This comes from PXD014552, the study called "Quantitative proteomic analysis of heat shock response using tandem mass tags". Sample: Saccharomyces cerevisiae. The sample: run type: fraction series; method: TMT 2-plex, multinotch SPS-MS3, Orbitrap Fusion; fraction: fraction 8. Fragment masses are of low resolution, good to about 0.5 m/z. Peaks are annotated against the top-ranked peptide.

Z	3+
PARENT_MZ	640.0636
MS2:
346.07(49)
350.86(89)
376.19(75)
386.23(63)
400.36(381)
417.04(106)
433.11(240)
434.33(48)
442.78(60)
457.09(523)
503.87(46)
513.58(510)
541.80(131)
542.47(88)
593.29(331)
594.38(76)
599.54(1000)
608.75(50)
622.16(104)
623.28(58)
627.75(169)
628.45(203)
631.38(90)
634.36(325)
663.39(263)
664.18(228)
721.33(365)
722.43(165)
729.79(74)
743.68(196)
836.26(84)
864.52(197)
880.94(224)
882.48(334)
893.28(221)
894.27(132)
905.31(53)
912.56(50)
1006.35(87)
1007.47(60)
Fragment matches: 376.19 -> y1, 433.11 -> y2, 593.29 -> y3, 721.33 -> y5, 836.26 -> y6, 893.28 -> y7, 1006.35 -> y8, 503.87 -> y8^2, 350.86 -> b2^2, 400.36 -> b3^2, 912.56 -> b4, 457.09 -> b4^2, 513.58 -> b5^2, 541.80 -> b6^2, 599.54 -> b7^2, 627.75 -> b8^2, 663.39 -> b9^2, 743.68 -> b10^2, 634.36 -> p-H2O^3, 594.38 -> y3 isotope, 722.43 -> y5 isotope, 894.27 -> y7 isotope, 1007.47 -> y8 isotope
Match: (+229.16)-K(+229.16)IVILGDGAC(+57.02)GK(+229.16)
Confidence: uncertain
Competing matches: (+229.16)-K(+229.16)LVIIGDGAC(+57.02)GK(+229.16) - uncertain